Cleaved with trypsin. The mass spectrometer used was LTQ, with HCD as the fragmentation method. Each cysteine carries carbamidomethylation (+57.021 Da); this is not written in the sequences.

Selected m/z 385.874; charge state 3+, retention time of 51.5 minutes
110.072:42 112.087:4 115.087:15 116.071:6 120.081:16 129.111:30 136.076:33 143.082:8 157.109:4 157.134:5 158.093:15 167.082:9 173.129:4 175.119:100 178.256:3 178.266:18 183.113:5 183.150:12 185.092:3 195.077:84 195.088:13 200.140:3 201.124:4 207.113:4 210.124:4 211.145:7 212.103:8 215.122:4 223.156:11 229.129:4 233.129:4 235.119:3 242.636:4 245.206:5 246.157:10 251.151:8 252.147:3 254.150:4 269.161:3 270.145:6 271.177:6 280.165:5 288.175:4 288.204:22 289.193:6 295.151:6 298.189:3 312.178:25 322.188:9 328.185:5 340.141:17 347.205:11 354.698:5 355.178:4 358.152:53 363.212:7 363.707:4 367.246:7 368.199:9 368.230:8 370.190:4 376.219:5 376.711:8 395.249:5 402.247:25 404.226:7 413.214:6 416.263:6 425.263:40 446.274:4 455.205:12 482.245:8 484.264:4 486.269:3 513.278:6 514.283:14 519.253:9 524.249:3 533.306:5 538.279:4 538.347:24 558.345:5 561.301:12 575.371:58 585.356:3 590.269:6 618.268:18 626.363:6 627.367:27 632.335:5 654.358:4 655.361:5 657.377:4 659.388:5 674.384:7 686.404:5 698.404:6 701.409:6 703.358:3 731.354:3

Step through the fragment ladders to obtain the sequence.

Charge 3+ and m/z 385.874 put the neutral mass of the precursor at 1154.600 Da.

y-ion ladder, read starting at the C-terminus, from H2O plus a proton (19.018):
y1 175.119: +156.101 = R
y2 312.178: +137.059 = H
y3 425.263: +113.085 = L/I
y4 538.347: +113.084 = L/I
y5 701.409: +163.062 = Y
Step from the final y ion to the whole peptide (MH+): 454.20 = an unread stretch

b series, read from the N-terminus, starting from a proton (1.007):
b2 195.088: +194.081 = possibly G + H (order not shown)
b3 358.152: +163.064 = Y
b4 455.205: +97.053 = P
b5 618.268: +163.063 = Y
b6 731.354: +113.086 = L/I
MH+ minus water minus the last b ion: 406.24 = an unread stretch

That gives [gap 194.081]YPYLLHR; these steps do not settle the rest. I and L are not distinguished.

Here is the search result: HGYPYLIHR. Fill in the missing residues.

Gap 194.081 -> HG (194.080)
Total: 1154.599 Da calculated, 1154.600 Da from the precursor.

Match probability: 99%
Peak assignments:
110.07 → Imm-H
112.09 → Imm-R-NH3
136.08 → Imm-Y
157.11 → y1-H2O
158.09 → y1-NH3
175.12 → y1
195.09 → b2
295.15 → y2-NH3
312.18 → y2
340.14 → b3-H2O
358.15 → b3
425.26 → y3
455.21 → b4
482.25 → b8-H2O++
538.35 → y4
590.27 → a5
618.27 → b5
701.41 → y5
703.36 → a6
731.35 → b6